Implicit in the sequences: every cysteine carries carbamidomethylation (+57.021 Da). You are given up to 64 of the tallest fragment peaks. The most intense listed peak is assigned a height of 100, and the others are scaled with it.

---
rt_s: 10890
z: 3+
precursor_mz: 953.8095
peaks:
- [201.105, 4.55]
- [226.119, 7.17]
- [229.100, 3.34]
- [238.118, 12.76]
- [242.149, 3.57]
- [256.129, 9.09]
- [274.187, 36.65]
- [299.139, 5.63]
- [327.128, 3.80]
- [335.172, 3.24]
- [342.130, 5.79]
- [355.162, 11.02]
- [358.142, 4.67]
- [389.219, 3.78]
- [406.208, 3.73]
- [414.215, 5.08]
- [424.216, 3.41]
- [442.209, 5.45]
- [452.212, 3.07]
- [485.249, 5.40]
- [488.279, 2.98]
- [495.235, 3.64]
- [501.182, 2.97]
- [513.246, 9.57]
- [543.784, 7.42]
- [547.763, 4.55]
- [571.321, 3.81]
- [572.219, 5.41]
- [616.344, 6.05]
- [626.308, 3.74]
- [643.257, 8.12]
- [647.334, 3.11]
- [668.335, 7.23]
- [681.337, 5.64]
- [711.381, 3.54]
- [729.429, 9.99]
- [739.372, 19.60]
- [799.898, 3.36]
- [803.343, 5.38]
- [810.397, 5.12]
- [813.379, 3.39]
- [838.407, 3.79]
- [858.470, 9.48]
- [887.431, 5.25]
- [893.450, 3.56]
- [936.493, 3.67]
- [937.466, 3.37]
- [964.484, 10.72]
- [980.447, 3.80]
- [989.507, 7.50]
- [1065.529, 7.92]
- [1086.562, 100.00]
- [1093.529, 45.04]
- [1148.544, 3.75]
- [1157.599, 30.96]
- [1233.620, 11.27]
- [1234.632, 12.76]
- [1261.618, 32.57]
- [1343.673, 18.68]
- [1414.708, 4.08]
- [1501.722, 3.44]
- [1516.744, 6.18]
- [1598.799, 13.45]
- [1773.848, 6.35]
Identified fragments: y2 = 274.187, y3 = 389.219, y4 = 488.279, y5 = 616.344, y6 = 729.429, y7 = 858.470, y8 = 989.507, y9 = 1086.562, y9²⁺ = 543.784, y10 = 1157.599, y11 = 1343.673, y12 = 1414.708, y14 = 1598.799, y14²⁺ = 799.898, b6 = 668.335, b7 = 739.372, b9 = 893.450, b10 = 964.484, b11 = 1093.529, b13 = 1261.618, b16 = 1516.744, b18 = 1773.848, b18²⁺ = 887.431, a7 = 711.381, a10 = 936.493, a11 = 1065.529, a13 = 1233.620, internal PM-CO = 201.105, internal APG = 226.119, internal PM = 229.100, internal APS-H2O = 238.118, internal LQ = 242.149, internal APS = 256.129, internal GEAP = 355.162, internal PME = 358.142, internal PAPSA = 424.216, internal PSAW = 442.209, internal PGAEP = 452.212, internal PSAWA = 513.246, a13 isotope = 1234.632
Peptide call: LPRN[Deamidated]GEAPGAEPAPSAWAPMELQVDVR (confidence 0.99)
Mods: deamidation on N4
Calculated monoisotopic mass: 2858.4021 Da
Precursor error: +1.6 ppm
Backbone bonds with an ion: 17 of 26
Organism: Homo sapiens

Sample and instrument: Organism of origin: Homo sapiens. Enzymatic digestion was performed using trypsin. Fragmentation method: HCD.